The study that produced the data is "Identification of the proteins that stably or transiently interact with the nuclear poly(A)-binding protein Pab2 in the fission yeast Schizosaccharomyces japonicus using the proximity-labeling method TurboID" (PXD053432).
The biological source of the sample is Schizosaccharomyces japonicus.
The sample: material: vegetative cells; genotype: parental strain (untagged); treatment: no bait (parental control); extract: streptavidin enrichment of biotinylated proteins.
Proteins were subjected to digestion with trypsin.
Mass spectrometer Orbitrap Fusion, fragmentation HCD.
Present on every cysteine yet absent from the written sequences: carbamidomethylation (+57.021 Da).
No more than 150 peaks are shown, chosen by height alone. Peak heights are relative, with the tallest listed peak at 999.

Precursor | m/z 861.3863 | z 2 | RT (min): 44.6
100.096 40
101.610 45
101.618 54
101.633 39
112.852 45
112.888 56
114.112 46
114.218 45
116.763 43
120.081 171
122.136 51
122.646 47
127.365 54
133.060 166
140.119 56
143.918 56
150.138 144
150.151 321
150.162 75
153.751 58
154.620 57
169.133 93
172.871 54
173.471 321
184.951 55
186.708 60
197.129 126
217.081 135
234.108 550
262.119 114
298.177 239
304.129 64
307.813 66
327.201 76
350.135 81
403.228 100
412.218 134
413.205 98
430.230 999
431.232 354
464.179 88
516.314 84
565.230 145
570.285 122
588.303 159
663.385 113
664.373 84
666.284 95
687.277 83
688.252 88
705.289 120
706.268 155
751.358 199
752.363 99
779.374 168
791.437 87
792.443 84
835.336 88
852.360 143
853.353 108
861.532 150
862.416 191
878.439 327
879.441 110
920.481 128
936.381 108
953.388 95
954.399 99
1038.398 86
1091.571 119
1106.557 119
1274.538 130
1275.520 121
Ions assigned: 430.23 y4, 234.11 y2, 431.23 y4+i, 298.18 int TPV, 751.36 y7, 120.08 F immonium, 133.06 y1, 588.30 y6, 706.27 b7-NH3, 565.23 b5, 852.36 b8-H2O, 217.08 y2-NH3, 412.22 y4-H2O, 1274.54 b12-H2O, 197.13 int PV, 570.29 y6-H2O, 1275.52 b12-NH3, 705.29 b7-H2O, 262.12 int FN, 853.35 b8-NH3, 954.40 b9-NH3, 752.36 y7+i, 413.21 y4-NH3, 953.39 b9-H2O, 169.13 int PV-CO, 464.18 b4, 350.14 b3
Possible identities: {"SDFNTGTFTYGTPVTN": "confident"}
PTMs: none | Elemental formula: C76H108N18O28 | Theoretical neutral mass: 1720.7580 Da | Precursor error: +0.0 ppm | Cleavages seen: 8 of 15 | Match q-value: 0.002 | Precursor neutral mass: 1720.758 Da | Residues the ladder does not order: S1-F3, G6-T9, G11-T12, P13-V14